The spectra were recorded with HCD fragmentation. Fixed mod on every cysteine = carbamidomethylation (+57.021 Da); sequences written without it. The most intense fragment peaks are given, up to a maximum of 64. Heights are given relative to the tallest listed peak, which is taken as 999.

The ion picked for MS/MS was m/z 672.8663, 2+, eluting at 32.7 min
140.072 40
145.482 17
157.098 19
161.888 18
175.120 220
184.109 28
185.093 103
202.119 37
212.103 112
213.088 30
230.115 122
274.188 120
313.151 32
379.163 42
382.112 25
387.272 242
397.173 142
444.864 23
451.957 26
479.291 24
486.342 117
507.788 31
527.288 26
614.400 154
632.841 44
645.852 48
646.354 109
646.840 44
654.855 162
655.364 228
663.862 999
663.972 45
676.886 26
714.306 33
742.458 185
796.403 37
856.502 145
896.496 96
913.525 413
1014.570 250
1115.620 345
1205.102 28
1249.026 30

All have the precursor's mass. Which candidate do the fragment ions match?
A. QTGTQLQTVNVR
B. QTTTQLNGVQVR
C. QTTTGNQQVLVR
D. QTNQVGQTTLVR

Option C, QTTTGNQQVLVR. A count of matched b and y ions gives 4 for A, 7 for B, 12 for C and 5 for D.

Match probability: 0.99
Fragment annotation:
- y1, 175.120
- a2, 202.119
- b2-H2O, 212.103
- b2-NH3, 213.088
- b2, 230.115
- y2, 274.188
- b3-H2O, 313.151
- y3, 387.272
- y4, 486.342
- y9²⁺, 507.788
- y5, 614.400
- precursor-H2O²⁺, 663.862
- b7-NH3, 714.306
- y6, 742.458
- y7, 856.502
- y8-NH3, 896.496
- y8, 913.525
- y9, 1014.570
- y10, 1115.620